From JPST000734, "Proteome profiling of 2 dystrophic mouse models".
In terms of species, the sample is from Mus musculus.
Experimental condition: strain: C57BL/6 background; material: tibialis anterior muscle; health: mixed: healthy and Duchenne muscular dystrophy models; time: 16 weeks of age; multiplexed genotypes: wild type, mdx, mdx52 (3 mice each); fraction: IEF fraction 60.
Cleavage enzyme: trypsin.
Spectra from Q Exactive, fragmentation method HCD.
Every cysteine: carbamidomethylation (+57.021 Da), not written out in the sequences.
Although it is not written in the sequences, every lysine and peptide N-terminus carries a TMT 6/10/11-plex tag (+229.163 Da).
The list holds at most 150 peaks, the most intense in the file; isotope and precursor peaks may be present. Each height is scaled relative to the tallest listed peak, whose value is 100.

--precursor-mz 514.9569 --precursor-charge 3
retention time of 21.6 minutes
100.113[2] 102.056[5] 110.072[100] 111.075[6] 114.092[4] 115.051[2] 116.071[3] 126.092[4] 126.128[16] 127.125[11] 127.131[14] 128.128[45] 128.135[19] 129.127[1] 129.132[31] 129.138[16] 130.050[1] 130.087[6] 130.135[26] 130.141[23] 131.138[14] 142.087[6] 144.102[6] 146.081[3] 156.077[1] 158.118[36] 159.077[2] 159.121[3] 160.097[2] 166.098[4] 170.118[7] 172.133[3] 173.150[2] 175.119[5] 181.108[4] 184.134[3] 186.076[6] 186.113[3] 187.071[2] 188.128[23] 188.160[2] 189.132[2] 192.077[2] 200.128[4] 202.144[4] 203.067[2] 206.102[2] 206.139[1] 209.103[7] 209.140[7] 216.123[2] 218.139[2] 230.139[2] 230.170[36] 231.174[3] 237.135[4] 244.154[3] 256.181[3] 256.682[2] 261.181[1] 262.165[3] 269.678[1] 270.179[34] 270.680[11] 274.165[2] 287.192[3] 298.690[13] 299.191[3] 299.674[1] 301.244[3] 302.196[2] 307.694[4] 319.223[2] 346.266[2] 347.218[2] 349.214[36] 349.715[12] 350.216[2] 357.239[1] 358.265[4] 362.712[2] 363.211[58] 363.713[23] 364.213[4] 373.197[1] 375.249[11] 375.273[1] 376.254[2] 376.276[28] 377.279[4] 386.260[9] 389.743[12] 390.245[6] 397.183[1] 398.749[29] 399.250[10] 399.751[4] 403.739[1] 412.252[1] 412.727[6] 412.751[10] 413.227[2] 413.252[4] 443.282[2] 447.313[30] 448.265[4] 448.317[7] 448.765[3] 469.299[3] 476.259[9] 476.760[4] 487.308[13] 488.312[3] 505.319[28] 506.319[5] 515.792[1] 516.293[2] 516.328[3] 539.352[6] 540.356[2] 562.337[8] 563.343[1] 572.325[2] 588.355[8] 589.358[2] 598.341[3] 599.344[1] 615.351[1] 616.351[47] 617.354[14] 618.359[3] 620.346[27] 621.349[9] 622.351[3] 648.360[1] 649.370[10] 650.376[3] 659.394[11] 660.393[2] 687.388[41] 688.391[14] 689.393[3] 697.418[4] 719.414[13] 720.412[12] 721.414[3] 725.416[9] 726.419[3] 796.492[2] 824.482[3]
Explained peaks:
376.276: y_1+
505.319: y_2+
620.346: y_3+
719.414: y_4+
287.192: b_1+
386.260: b_2+
487.308: b_3+
616.351: b_4+
687.388: b_5+
412.727: b_6++
469.299: b_3-H2O+
598.341: b_4-H2O+
358.265: a_2+
588.355: a_4+
659.394: a_5+
102.056: immonium E
110.072: immonium H
230.170: intact tag
126.128: tag reporter
127.125: tag reporter
127.131: tag reporter
128.128: tag reporter
128.135: tag reporter
129.127: tag reporter
129.132: tag reporter
129.138: tag reporter
130.135: tag reporter
130.141: tag reporter
131.138: tag reporter
111.075: immonium H 13C
231.174: intact tag 13C
377.279: y_1+ 13C
413.227: b_6++ 13C
488.312: b_3+ 13C
506.319: y_2+ 13C
589.358: a_4+ 13C
599.344: b_4-H2O+ 13C
617.354: b_4+ 13C
618.359: b_4+ 13C2
621.349: y_3+ 13C
622.351: y_3+ 13C2
660.393: a_5+ 13C
688.391: b_5+ 13C
689.393: b_5+ 13C2
720.412: y_4+ 13C
721.414: y_4+ 13C2
Best hit: GVTEAHVDQ(+0.98)K (99%)
Modified residues: deamidation on Q9
Theoretical neutral mass: 1541.8455 Da
Precursor error: +2.2 ppm
Source protein: Glutamine amidotransferase-like class 1 domain-containing protein 3, mitochondrial (Gatd3, Q9D172)
Position in protein: 222-231
Species: Mus musculus
Observed mass: 1541.849 Da
Order taken from the database: none